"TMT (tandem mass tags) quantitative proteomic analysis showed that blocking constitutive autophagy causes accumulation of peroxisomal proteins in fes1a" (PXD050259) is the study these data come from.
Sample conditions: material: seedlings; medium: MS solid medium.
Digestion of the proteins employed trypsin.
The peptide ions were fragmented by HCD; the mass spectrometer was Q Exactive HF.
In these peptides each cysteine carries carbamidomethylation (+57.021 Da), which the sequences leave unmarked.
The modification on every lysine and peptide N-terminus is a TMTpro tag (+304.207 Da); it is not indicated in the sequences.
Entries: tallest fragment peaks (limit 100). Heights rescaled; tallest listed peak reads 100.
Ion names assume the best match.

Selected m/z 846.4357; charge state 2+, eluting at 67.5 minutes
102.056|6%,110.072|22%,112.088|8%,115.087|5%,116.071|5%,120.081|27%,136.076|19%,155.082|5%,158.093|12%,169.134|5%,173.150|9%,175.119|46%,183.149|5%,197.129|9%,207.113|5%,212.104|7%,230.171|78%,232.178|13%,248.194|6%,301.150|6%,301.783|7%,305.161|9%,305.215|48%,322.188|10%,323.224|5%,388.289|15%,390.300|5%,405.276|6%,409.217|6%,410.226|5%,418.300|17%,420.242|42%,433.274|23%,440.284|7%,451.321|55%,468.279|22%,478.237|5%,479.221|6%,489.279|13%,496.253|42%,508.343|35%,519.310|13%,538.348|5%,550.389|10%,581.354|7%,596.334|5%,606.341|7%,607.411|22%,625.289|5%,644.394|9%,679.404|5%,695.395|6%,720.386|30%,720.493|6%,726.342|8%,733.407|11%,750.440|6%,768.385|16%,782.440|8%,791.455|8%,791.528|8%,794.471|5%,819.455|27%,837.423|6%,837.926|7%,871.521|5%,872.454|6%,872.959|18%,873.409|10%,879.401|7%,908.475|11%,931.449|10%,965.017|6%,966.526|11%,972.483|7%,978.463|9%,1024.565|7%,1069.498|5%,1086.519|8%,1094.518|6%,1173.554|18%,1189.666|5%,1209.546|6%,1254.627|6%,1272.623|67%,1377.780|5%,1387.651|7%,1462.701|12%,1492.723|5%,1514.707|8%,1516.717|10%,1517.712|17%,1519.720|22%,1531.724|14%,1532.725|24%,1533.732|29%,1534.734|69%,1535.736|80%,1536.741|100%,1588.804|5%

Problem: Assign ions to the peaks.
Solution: Imm-E at 102.056, Imm-R-NH3 at 112.088, Imm-F at 120.081, y1-NH3+ at 158.093, y1+ at 175.119, internal VSN at 301.150, y2-NH3+ at 305.161, cleaved tag at 305.215, y2+ at 322.188, y3+ at 409.217, b1+ at 420.242, y4-H2O+ at 478.237, y4-NH3+ at 479.221, y4+ at 496.253, b2+ at 519.310, b3+ at 606.341, y5+ at 625.289, b4+ at 720.386, y6+ at 726.342, a5+ at 791.455, b5+ at 819.455, precursor-H2O++ at 837.423, precursor-NH3++ at 837.926, y7+ at 873.409, b6+ at 966.526, y8+ at 972.483, y9-NH3+ at 1069.498, y9+ at 1086.519, y10+ at 1173.554, y11+ at 1272.623

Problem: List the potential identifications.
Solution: {"DVSNVFTESSFR": "99%"}
Probable co-eluting peptide: QYGDKEGIEDAIVGK/3 at m/z 845.48, with y1+ at 451.321, y2+ at 508.343, b2+ at 596.334, y3+ at 607.411, y4+ at 720.493, b4+ at 768.385, y5+ at 791.528